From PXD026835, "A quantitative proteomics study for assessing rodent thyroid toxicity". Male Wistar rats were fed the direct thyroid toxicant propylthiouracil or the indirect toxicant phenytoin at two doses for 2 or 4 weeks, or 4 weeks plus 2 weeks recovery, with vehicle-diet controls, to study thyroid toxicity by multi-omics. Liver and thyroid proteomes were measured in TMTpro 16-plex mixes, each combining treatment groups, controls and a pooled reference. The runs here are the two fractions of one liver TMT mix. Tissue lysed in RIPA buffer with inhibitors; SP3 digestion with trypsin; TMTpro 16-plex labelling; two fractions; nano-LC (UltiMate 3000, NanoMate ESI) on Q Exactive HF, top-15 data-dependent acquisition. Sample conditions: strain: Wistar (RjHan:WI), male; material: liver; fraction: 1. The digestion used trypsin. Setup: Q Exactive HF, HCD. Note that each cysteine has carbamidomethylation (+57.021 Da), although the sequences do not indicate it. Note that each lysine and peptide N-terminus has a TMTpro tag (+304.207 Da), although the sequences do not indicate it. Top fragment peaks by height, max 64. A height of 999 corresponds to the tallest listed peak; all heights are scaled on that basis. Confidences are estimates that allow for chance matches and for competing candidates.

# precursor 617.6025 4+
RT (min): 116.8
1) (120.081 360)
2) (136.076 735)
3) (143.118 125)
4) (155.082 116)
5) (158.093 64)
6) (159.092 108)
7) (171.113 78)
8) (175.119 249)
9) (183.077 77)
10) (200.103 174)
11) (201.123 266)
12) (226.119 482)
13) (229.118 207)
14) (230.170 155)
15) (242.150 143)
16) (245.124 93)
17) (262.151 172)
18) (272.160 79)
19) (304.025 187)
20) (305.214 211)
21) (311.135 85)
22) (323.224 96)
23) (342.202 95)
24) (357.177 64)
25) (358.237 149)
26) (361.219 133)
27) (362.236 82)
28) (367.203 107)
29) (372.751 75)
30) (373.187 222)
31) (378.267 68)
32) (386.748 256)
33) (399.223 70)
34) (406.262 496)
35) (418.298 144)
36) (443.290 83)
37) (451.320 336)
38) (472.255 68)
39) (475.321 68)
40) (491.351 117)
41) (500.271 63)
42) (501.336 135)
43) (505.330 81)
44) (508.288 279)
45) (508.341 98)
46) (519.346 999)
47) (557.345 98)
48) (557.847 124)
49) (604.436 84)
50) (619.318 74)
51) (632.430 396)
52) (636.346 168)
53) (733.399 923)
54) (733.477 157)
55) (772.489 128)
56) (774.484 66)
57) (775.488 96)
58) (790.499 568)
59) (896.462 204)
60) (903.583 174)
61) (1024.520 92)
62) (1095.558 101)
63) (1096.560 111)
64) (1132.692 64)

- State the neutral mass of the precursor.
  Subtract 1.00728 from the m/z and multiply the result by 4: 2466.381 Da.

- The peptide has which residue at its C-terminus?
  The residue is arginine (R).

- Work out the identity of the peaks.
  y(1) +R = 175.119 | y(2) +S = 262.151 | y(3) +V = 361.219 | y(4) +F = 508.288 | y(5) +Q = 636.346 | y(6) +P = 733.399 | y(6)^2 = 367.203 | y(7) +Y = 896.462 | y(8) +Q = 1024.520 | y(9) +A = 1095.558 | b(1) +T = 406.262 | b(2) +L = 519.346 | b(3) +L = 632.430 | b(4) +T = 733.477 | b(5) +G = 790.499 | b(6) +L = 903.583 | y(1)-NH3 = 158.093 | y(2)-NH3 = 245.124 | y(5)-NH3 = 619.318 | b(2)-H2O = 501.336 | b(5)-H2O = 772.489 | a(1) = 378.267 | a(2) = 491.351 | a(3) = 604.436 | GL-CO internal = 143.118 | GL internal = 171.113 | QA internal = 200.103 | LD-CO internal = 201.123 | PQ internal = 226.119 | LD internal = 229.118 | LQ internal = 242.150 | LTG internal = 272.160 | LLD internal = 342.202 | DLQ internal = 357.177 | PQF internal = 373.187 | GLLD internal = 399.223 | PQFV internal = 472.255 | F immonium = 120.081 | Y immonium = 136.076 | intact tag = 305.214 | y(9) M+1 = 1096.560

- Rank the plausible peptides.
  TLLTGLLDLQAQYPQFVSR (prob. 0.99)